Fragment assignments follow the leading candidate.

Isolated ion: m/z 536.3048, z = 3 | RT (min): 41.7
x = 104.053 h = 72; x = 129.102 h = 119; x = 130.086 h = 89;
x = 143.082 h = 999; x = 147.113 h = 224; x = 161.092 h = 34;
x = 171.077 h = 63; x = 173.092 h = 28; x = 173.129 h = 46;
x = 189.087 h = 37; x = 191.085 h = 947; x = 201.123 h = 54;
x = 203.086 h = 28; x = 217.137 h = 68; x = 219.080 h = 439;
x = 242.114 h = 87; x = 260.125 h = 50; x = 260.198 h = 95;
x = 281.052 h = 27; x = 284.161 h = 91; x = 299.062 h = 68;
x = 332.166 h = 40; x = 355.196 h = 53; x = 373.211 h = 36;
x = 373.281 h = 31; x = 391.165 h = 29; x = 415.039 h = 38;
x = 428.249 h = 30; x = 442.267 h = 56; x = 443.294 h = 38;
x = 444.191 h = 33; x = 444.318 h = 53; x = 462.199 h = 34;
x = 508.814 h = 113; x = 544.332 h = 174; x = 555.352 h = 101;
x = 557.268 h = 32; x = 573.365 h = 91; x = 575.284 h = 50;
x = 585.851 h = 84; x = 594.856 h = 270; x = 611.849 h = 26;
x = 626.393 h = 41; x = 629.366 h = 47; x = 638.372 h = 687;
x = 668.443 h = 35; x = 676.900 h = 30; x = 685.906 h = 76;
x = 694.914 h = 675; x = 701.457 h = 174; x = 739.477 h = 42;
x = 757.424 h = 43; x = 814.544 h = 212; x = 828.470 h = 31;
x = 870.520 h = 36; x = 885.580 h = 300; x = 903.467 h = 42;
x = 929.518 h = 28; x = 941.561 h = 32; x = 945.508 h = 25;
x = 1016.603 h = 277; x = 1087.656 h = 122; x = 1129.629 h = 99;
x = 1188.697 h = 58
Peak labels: 104.053 [immonium M], 129.102 [y1-H2O], 130.086 [y1-NH3], 147.113 [y1], 161.092 [int ST-CO], 171.077 [int ST-H2O], 173.092 [int TA], 173.129 [int LS-CO], 189.087 [int ST], 191.085 [a2], 201.123 [int LS], 203.086 [int AM], 219.080 [b2], 242.114 [int STA-H2O], 260.125 [int STA], 260.198 [y2], 332.166 [b3], 373.211 [int LSTA], 373.281 [y3], 391.165 [int STAM], 442.267 [int ALKE], 443.294 [y8^2], 444.318 [y4], 508.814 [y9^2], 544.332 [y10^2], 555.352 [y5-H2O], 573.365 [y5], 585.851 [y11-H2O^2], 594.856 [y11^2], 629.366 [y12-H2O^2], 638.372 [y12^2], 685.906 [y13-H2O^2], 694.914 [y13^2], 701.457 [y6], 814.544 [y7], 885.580 [y8], 1087.656 [y10], 1188.697 [y11]
Proposed sequence: SMLSTAMALKEALIK
Conf.: very high
Modifications: none
Monoisotopic mass: 1605.8834 Da
Precursor error: +5.7 ppm
Source protein: Methyl-coenzyme M reductase subunit beta (mcrB, Q6LWZ9)
Position in protein: 130-144
Termini: one end was not made by the enzyme

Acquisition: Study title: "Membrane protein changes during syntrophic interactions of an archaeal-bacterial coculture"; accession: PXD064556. Species in the dataset: Nitratidesulfovibrio vulgaris str. Hildenborough and Methanococcus maripaludis S2. Recorded for this sample: treatment: monoculture; material: whole cells; medium: CCMA medium, anaerobic, 37 °C; time: stationary phase. The digestion used trypsin. Run on Orbitrap Exploris 480, fragmented with HCD.